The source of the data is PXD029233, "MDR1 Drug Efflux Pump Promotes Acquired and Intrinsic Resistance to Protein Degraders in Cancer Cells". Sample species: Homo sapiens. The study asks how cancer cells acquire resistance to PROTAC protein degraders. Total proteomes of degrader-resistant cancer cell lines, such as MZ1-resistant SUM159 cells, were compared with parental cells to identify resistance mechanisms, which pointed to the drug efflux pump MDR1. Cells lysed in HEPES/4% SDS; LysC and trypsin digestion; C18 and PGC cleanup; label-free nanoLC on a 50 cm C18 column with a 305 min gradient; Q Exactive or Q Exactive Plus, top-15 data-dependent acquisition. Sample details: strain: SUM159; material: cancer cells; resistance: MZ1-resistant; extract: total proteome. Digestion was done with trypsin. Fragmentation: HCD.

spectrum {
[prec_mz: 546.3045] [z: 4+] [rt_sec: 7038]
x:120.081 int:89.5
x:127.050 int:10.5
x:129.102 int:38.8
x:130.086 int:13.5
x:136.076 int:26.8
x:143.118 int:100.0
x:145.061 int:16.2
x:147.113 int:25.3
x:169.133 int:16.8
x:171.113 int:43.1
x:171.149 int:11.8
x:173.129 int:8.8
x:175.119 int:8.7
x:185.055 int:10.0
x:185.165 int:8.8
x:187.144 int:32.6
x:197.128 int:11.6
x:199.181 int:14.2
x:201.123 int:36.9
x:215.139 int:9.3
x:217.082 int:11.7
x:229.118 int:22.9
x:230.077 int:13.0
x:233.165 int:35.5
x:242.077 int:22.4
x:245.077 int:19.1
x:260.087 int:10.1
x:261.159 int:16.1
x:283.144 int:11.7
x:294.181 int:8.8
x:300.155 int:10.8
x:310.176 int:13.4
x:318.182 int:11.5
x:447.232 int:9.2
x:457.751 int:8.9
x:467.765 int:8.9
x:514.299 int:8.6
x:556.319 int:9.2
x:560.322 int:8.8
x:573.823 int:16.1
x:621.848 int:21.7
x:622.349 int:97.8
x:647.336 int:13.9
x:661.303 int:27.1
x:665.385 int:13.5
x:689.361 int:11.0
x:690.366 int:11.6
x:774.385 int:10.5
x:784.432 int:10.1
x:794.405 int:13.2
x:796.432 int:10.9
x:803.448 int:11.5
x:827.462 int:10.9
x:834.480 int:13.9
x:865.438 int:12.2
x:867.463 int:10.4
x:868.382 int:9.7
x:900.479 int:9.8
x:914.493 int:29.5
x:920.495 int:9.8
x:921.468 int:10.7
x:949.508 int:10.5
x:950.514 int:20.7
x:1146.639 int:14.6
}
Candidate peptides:
  AVESLKPSIETLSTDLHTIK | 90%
Mods: none | Elemental formula: C96H164N24O33 | Mass error: -0.2 ppm | Explained intensity: 23% | Bonds covered: 5 of 19 | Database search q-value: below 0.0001 | Protein: Arf-GAP with SH3 domain, ANK repeat and PH domain-containing protein 2 (ASAP2, O43150) | Residues: 237-256 | Taxon: Homo sapiens | Measured neutral mass: 2181.189 Da | Order taken from the database: A1-V2, S4-L12, T14-I19
Labelled peaks: 129.102: y1-H2O, 130.086: y1-NH3, 143.118: a2, 147.113: y1, 171.113: b2, 300.155: b3, 457.751: y8++, 827.462: y7, 914.493: y8